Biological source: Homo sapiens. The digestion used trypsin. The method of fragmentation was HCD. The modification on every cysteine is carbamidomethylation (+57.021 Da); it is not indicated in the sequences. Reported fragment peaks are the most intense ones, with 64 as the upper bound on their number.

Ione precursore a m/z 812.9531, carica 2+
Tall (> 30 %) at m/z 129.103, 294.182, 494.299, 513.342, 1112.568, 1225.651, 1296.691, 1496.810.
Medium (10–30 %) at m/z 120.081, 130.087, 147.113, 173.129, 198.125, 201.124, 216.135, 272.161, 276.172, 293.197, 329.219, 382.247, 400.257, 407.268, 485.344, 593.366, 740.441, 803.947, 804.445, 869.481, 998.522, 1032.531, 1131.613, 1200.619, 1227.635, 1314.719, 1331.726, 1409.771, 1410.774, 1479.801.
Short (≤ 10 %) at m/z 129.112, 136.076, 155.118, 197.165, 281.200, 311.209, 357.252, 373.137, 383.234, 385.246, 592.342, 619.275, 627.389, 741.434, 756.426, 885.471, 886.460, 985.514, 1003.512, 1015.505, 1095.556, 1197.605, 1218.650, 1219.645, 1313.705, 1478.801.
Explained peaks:
* 120.08 = immonium F
* 129.10 = y1-H2O
* 130.09 = y1-NH3
* 147.11 = y1
* 173.13 = internal SL-CO
* 198.13 = b2-H2O
* 201.12 = internal SL
* 216.14 = b2
* 272.16 = internal SLA
* 276.17 = y2-H2O
* 294.18 = y2
* 311.21 = b3-H2O
* 329.22 = b3
* 373.14 = internal NEE
* 382.25 = b4-H2O
* 383.23 = b4-NH3
* 385.25 = internal SLAI
* 400.26 = b4
* 407.27 = y3
* 485.34 = a5
* 494.30 = y4
* 513.34 = b5
* 593.37 = y5
* 627.39 = b6
* 740.44 = y6
* 756.43 = b7
* 803.95 = parent-H2O(2+)
* 804.45 = parent-NH3(2+)
* 869.48 = y7
* 885.47 = b8
* 998.52 = y8
* 1015.51 = b9-NH3
* 1112.57 = y9
* 1131.61 = b10
* 1218.65 = b11
* 1219.65 = b11+i
* 1225.65 = y10
* 1296.69 = y11
* 1313.71 = b12-H2O
* 1331.73 = b12
* 1409.77 = y12
* 1410.77 = y12+i
* 1478.80 = b13
* 1479.80 = b13+i
* 1496.81 = y13
Ranking:
#1 KSLAINEEFVSIFK	0.99
Mods: none
Chemical formula: C76H121N17O22
Theoretical neutral mass: 1623.8872 Da
Mass error: +2.7 ppm
Share of listed intensity explained: 88%
Cleavages seen: 13 of 13
Protein match: Conserved oligomeric Golgi complex subunit 6 (COG6, Q9Y2V7)
Species: Homo sapiens
Precursor neutral mass: 1623.892 Da
Order taken from the database: none